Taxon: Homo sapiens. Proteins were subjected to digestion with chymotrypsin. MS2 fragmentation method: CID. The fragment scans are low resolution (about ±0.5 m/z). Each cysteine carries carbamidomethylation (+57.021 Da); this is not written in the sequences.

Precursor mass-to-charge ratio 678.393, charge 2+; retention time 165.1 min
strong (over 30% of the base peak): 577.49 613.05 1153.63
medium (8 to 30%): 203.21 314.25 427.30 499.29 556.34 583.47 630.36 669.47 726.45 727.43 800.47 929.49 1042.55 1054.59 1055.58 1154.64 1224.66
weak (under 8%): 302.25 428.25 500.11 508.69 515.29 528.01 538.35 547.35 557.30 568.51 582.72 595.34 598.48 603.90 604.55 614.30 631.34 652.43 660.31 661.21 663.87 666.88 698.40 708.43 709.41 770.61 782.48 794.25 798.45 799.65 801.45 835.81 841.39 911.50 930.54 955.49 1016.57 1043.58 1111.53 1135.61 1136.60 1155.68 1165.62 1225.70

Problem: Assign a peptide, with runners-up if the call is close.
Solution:
  SLILEGLDNVVAL 99%

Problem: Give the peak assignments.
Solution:
m/z 203.21: y2
m/z 302.25: y3
m/z 314.25: b3
m/z 427.30: b4
m/z 515.29: y5
m/z 538.35: b5-18
m/z 556.34: b5
m/z 557.30: b5 isotope
m/z 595.34: b6-18
m/z 630.36: y6
m/z 631.34: y6 isotope
m/z 669.47: p-18^2
m/z 708.43: b7-18
m/z 709.41: b7-18 isotope
m/z 726.45: b7
m/z 727.43: b7 isotope
m/z 782.48: y8-18
m/z 800.47: y8
m/z 801.45: y8 isotope
m/z 841.39: b8
m/z 911.50: y9-18
m/z 929.49: y9
m/z 930.54: y9 isotope
m/z 955.49: b9
m/z 1042.55: y10
m/z 1043.58: y10 isotope
m/z 1054.59: b10
m/z 1055.58: b10 isotope
m/z 1135.61: b11-18
m/z 1136.60: b11-17
m/z 1153.63: b11
m/z 1154.64: b11 isotope
m/z 1224.66: b12
m/z 1225.70: b12 isotope

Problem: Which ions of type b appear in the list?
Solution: b3, b4, b5, b7, b8, b9, b10, b11 and b12.

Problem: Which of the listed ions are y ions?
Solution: y2, y3, y5, y6, y8, y9 and y10.

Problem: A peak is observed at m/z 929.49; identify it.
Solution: The signal at m/z 929.49 corresponds to y9, namely the last 9 residues (EGLDNVVAL), charge 1+.